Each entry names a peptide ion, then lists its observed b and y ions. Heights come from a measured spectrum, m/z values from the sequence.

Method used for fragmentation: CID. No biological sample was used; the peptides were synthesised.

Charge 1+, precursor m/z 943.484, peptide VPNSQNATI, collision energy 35
(311.171 5) (b3)
(398.203 10) (b4)
(418.230 3) (y4)
(526.262 33) (b5)
(546.288 5) (y5)
(633.320 9) (y6)
(640.305 47) (b6)
(711.342 100) (b7)
(747.363 7) (y7)
(812.390 52) (b8)
(844.416 51) (y8)

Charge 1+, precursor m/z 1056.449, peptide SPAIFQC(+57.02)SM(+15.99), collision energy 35
(369.213 14) (b4)
(413.116 37) (y3)
(516.282 20) (b5)
(541.174 40) (y4)
(644.340 65) (b6)
(688.243 100) (y5)
(801.327 40) (y6)
(804.371 63) (b7)
(872.364 20) (y7)
(891.403 51) (b8)
(969.417 8) (y8)

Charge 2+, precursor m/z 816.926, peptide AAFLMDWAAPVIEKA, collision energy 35
(290.150 3) (b3)
(347.193 10) (y3)
(403.234 8) (b4)
(460.277 19) (y4)
(534.274 9) (b5)
(559.345 2) (y5)
(615.813 3) (y11^2+)
(649.301 10) (b6)
(656.398 100) (y6)
(672.355 8) (y12^2+)
(727.435 88) (y7)
(745.889 16) (y13^2+)
(772.403 39) (b14^2+)
(781.408 13) (y14^2+)
(798.472 55) (y8)
(835.381 18) (b7)
(906.418 57) (b8)
(977.455 86) (b9)
(984.551 19) (y9)
(1074.508 3) (b10)
(1099.578 28) (y10)
(1173.576 24) (b11)
(1230.619 17) (y11)
(1286.660 22) (b12)
(1343.703 3) (y12)
(1415.703 22) (b13)

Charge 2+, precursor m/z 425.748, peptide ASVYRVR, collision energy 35
(159.076 29) (b2)
(175.119 92) (y1)
(258.145 6) (b3)
(274.187 31) (y2)
(289.158 8) (b5^2+)
(297.180 17) (y4^2+)
(338.692 29) (b6^2+)
(346.714 60) (y5^2+)
(390.230 65) (y6^2+)
(430.288 3) (y3)
(577.309 100) (b5)
(593.352 35) (y4)
(676.378 85) (b6)
(692.420 11) (y5)
(779.452 2) (y6)

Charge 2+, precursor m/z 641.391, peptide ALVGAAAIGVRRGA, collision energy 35
(185.128 6) (b2)
(284.197 7) (b3)
(303.178 31) (y3)
(341.218 15) (b4)
(364.730 12) (y7^2+)
(400.248 18) (y8^2+)
(412.255 21) (b5)
(435.767 25) (y9^2+)
(459.279 22) (y4)
(471.286 16) (y10^2+)
(483.293 26) (b6)
(490.306 3) (b11^2+)
(499.796 54) (y11^2+)
(549.331 100) (y12^2+)
(554.330 46) (b7)
(558.347 10) (y5)
(568.357 16) (b12^2+)
(596.867 18) (b13^2+)
(605.873 40) (y13^2+)
(615.369 56) (y6)
(667.414 9) (b8)
(724.435 6) (b9)
(728.453 29) (y7)
(799.490 41) (y8)
(823.504 4) (b10)
(870.527 35) (y9)
(941.564 16) (y10)
(979.605 35) (b11)
(998.585 43) (y11)
(1097.654 12) (y12)

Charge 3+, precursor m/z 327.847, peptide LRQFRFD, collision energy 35
(134.045 17) (y1)
(135.600 3) (b2^2+)
(199.629 9) (b3^2+)
(270.192 20) (b2)
(273.163 2) (b4^2+)
(281.113 25) (y2)
(292.645 10) (y4^2+)
(351.214 100) (b5^2+)
(356.674 10) (y5^2+)
(398.251 11) (b3)
(424.748 92) (b6^2+)
(434.725 68) (y6^2+)
(437.214 29) (y3)
(584.283 11) (y4)

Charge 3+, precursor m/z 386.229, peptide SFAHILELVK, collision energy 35
(235.108 5) (b2)
(335.190 2) (b6^2+)
(357.742 4) (y6^2+)
(359.265 3) (y3)
(426.271 4) (y7^2+)
(443.204 2) (b4)
(461.790 100) (y8^2+)
(488.308 6) (y4)
(535.324 21) (y9^2+)
(601.392 3) (y5)
(714.476 4) (y6)

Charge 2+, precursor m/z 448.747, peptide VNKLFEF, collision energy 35
(166.086 64) (y1)
(214.119 22) (b2)
(295.129 16) (y2)
(301.687 2) (b5^2+)
(342.214 14) (b3)
(366.208 20) (b6^2+)
(399.213 3) (y6^2+)
(442.197 18) (y3)
(455.298 15) (b4)
(555.281 17) (y4)
(602.366 39) (b5)
(683.376 71) (y5)
(731.409 100) (b6)
(797.419 46) (y6)

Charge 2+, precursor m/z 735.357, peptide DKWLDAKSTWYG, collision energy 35
(239.103 18) (y2)
(244.129 15) (b2)
(425.182 10) (y3)
(429.229 2) (b7^2+)
(430.208 48) (b3)
(520.756 5) (y9^2+)
(523.269 3) (b9^2+)
(526.230 14) (y4)
(543.293 83) (b4)
(613.262 27) (y5)
(613.796 13) (y10^2+)
(616.309 42) (b10^2+)
(658.320 89) (b5)
(677.843 73) (y11^2+)
(697.841 90) (b11^2+)
(729.357 4) (b6)
(741.357 13) (y6)
(812.394 100) (y7)
(857.452 40) (b7)
(927.421 98) (y8)
(944.484 6) (b8)
(1040.505 90) (y9)
(1045.531 22) (b9)
(1226.584 95) (y10)
(1231.611 40) (b10)

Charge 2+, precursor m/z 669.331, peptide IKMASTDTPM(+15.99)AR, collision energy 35
(242.186 18) (b2)
(246.156 3) (y2)
(373.227 15) (b3)
(374.189 2) (b7^2+)
(393.191 2) (y3)
(404.187 2) (y7^2+)
(424.713 1) (b8^2+)
(444.264 19) (b4)
(490.244 26) (y4)
(531.296 11) (b5)
(546.757 3) (b10^2+)
(548.742 4) (y10^2+)
(582.275 6) (b11^2+)
(591.292 64) (y5)
(612.789 40) (y11^2+)
(632.344 13) (b6)
(706.319 27) (y6)
(747.371 39) (b7)
(807.367 32) (y7)
(848.418 16) (b8)
(894.399 69) (y8)
(965.436 59) (y9)
(1092.506 4) (b10)
(1096.476 100) (y10)
(1163.543 4) (b11)

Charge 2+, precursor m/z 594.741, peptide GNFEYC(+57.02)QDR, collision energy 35
(172.072 2) (b2)
(175.119 2) (y1)
(290.146 9) (y2)
(319.140 14) (b3)
(371.153 1) (y5^2+)
(418.204 18) (y3)
(448.183 19) (b4)
(509.208 84) (y7^2+)
(566.230 6) (y8^2+)
(578.235 67) (y4)
(611.246 12) (b5)
(741.298 100) (y5)
(771.277 6) (b6)
(870.341 52) (y6)
(899.335 4) (b7)
(1014.362 5) (b8)
(1017.409 17) (y7)

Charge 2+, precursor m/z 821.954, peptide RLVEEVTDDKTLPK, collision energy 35
(244.166 15) (y2)
(270.192 3) (b2)
(357.250 13) (y3)
(369.261 5) (b3)
(408.727 3) (y7^2+)
(414.235 5) (b7^2+)
(458.297 19) (y4)
(459.251 6) (y8^2+)
(471.748 3) (b8^2+)
(498.303 29) (b4)
(508.785 2) (y9^2+)
(529.262 6) (b9^2+)
(573.306 10) (y10^2+)
(586.392 69) (y5)
(593.309 8) (b10^2+)
(627.346 19) (b5)
(637.827 10) (y11^2+)
(643.833 18) (b11^2+)
(687.362 10) (y12^2+)
(700.375 39) (b12^2+)
(701.419 71) (y6)
(726.414 35) (b6)
(743.904 6) (y13^2+)
(748.901 19) (b13^2+)
(827.462 6) (b7)
(917.494 5) (y8)
(942.489 79) (b8)
(1016.562 10) (y9)
(1057.516 89) (b9)
(1145.605 6) (y10)
(1185.611 27) (b10)
(1274.647 3) (y11)
(1286.659 6) (b11)
(1399.743 100) (b12)
(1486.800 3) (y13)